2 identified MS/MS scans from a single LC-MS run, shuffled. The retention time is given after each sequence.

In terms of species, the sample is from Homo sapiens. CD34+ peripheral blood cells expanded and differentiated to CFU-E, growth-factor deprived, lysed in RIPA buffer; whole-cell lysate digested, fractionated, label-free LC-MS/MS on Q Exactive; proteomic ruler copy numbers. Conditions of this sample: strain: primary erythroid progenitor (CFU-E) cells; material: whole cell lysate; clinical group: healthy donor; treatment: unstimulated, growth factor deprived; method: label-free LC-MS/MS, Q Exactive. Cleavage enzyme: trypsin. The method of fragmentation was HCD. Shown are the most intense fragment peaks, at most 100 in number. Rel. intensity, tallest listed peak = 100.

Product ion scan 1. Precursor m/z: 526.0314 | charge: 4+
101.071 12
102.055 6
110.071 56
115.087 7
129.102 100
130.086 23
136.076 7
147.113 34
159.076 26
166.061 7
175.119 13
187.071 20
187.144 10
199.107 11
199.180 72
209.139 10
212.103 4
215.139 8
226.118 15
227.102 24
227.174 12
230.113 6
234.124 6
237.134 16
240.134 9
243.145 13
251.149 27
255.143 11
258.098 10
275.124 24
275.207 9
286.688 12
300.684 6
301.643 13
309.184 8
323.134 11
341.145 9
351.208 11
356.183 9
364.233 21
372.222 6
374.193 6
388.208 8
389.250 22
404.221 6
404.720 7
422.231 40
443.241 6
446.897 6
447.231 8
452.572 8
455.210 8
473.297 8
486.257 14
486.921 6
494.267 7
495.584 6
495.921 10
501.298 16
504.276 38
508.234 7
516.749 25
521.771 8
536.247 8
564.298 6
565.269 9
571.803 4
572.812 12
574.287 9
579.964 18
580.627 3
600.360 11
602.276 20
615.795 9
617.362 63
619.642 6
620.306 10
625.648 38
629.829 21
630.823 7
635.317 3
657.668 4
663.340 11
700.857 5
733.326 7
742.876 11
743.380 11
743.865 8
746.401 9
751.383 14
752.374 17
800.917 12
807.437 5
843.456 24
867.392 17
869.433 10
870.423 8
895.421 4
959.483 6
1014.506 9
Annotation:
ion	m/z
y1	147.113
y2	275.207
y3	389.250
y4	504.276
y5	617.362
y5 2+	309.184
y6	746.401
y7	843.456
y7 2+	422.231
y10 2+	571.803
y12 2+	700.857
y13 2+	751.383
y14 2+	800.917
y15 2+	869.433
y15 3+	579.964
y16 3+	625.648
y17 3+	663.340
b2	227.174
b3	364.233
b4	501.298
b4 2+	251.149
b5	600.360
b5 2+	300.684
b6 2+	351.208
b8	959.483
b10 2+	572.812
b11 2+	629.829
b12 3+	452.572
b13 2+	742.876
b13 3+	495.584
y1-H2O	129.102
y1-NH3	130.086
y3-NH3	372.222
b10-NH3 2+	564.298
a2	199.180
a4	473.297
p-NH3 4+	521.771
int PE-CO	199.107
int HV-CO	209.139
int NP	212.103
int PE	227.102
int HV	237.134
int NK	243.145
int HH	275.124
int NPE-H2O	323.134
int NPE	341.145
int HHV	374.193
int LHH	388.208
int PEID	455.210
imm(E)	102.055
imm(H)	110.071
b13 3+ iso1	495.921
b13 2+ iso1	743.380
Peptide: LLHHVTEEKGNPEIDNKK
Conf.: 0.99
Alternative assignments: -
Retention time: 48.8 min

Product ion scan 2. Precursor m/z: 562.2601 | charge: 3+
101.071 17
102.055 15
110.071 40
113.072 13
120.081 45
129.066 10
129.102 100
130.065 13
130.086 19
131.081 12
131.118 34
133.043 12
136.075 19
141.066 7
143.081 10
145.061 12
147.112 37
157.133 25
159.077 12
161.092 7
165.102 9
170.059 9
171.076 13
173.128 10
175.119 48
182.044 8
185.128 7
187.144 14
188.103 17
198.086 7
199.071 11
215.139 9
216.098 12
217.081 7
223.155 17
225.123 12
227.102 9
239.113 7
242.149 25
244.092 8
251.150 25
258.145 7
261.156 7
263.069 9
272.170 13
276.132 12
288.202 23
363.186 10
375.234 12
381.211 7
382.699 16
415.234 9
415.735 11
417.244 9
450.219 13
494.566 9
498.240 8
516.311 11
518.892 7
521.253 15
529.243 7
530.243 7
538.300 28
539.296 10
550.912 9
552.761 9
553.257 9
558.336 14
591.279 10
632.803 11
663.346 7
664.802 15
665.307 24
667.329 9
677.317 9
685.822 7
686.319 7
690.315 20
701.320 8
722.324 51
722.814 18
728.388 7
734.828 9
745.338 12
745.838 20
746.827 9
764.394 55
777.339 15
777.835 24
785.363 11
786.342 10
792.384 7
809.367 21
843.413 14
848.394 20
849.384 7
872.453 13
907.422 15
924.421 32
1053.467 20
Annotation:
ion	m/z
y1	175.119
y3	375.234
y4	538.300
y5	667.329
y6	764.394
y6 2+	382.699
y7	924.421
y8	1053.467
y9 2+	591.279
y10 2+	664.802
y11 2+	722.324
y12 2+	786.342
b2	242.149
y10-CH4SO 2+	632.803
y11-CH4SO 2+	690.315
y12-H2O 2+	777.339
y12-NH3 2+	777.835
b2-NH3	225.123
b12-H2O 2+	746.827
imm(Q)	101.071
imm(E)	102.055
imm(C(cam))	133.043
imm(Y)	136.075
y10 2+ iso1	665.307
Peptide: IQDM[Oxidation]KEC[Carbamidomethyl]PEYTVR
Conf.: 0.99
Alternative assignments: -
Retention time: 61.5 min